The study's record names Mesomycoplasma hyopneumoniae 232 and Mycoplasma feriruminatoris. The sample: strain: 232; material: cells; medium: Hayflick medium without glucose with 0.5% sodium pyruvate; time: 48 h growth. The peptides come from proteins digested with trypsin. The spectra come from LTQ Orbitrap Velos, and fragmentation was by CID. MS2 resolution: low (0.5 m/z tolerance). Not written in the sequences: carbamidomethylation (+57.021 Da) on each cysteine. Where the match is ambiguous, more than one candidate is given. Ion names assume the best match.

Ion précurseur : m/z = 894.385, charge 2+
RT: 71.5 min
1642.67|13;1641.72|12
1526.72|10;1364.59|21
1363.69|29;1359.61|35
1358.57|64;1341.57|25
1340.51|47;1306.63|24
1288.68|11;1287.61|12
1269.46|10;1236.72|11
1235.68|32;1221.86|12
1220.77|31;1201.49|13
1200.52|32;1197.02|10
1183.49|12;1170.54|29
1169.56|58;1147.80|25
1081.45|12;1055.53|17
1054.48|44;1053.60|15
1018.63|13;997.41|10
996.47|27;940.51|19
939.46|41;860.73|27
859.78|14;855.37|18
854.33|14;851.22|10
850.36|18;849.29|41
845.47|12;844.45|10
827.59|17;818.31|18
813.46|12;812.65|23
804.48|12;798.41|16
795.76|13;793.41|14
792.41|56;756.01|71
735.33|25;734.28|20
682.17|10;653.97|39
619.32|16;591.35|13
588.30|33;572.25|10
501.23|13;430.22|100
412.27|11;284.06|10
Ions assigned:
430.22,y4
501.23,y5 +A
588.30,y6 +S
735.33,y7 +F
792.41,y8 +G
939.46,y9 +F
1054.48,y10 +D
1169.56,y11 +D
1306.63,y12 +H
653.97,y12^2
1363.69,y13 +G
756.01,y14^2 +F
619.32,b5
734.28,b6 +D
849.29,b7 +D
996.47,b8 +F
1200.52,b10 +GF
1287.61,b11 +S
1358.57,b12 +A
1526.72,b14 +PA
1641.72,b15 +D
412.27,y4-H2O
1183.49,b10-NH3
1269.46,b11-H2O
1340.51,b12-H2O
591.35,a5
793.41,y8+i
850.36,b7+i
940.51,y9+i
997.41,b8+i
1055.53,y10+i
1170.54,y11+i
1201.49,b10+i
1288.68,b11+i
1359.61,b12+i
1364.59,y13+i
1642.67,b15+i
First choice: YNFGHDDFGFSAPADK (prob. 0.99)
Modifications: none
Intensity explained: 71%
Bond coverage: 13 of 15
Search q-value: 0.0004
Organism: Mesomycoplasma hyopneumoniae
Measured neutral mass: 1786.755 Da
Stretches of unproven order: Y1-N2, P13-A14